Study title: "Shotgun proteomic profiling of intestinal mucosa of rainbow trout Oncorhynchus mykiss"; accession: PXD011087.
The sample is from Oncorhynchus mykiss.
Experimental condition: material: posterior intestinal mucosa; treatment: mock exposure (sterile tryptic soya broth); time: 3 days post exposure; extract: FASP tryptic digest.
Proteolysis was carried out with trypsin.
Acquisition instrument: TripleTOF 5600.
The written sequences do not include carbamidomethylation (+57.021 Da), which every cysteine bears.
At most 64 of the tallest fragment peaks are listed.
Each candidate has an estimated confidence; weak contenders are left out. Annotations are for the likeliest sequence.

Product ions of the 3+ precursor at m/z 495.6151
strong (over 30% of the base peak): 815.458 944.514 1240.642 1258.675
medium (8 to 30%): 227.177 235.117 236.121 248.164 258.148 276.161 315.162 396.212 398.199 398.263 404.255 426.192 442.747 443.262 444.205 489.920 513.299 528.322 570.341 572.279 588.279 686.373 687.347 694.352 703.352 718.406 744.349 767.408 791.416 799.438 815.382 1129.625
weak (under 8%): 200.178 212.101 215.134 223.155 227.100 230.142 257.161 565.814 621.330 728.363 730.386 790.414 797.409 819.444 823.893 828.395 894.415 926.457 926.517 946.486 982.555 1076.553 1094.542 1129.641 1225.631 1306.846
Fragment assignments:
227.177 → b2
248.164 → y2
258.148 → int KE
404.255 → y4
621.330 → y12-NH3(2+)
686.373 → y13(2+)
718.406 → y7
815.458 → y8
926.517 → y9-H2O
944.514 → y9
1129.625 → y11
1240.642 → y12-H2O
1258.675 → y12
Top hit: LIEGKEPTNVGVTK
Assignment confidence: 0.99
Other contenders: none
PTMs: none | Mass error: -0.8 ppm | Matched intensity: 42% | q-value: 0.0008 | Species: Oncorhynchus mykiss | Residues the ladder does not order: G4-K5, T8-V10, G11-V12, T13-K14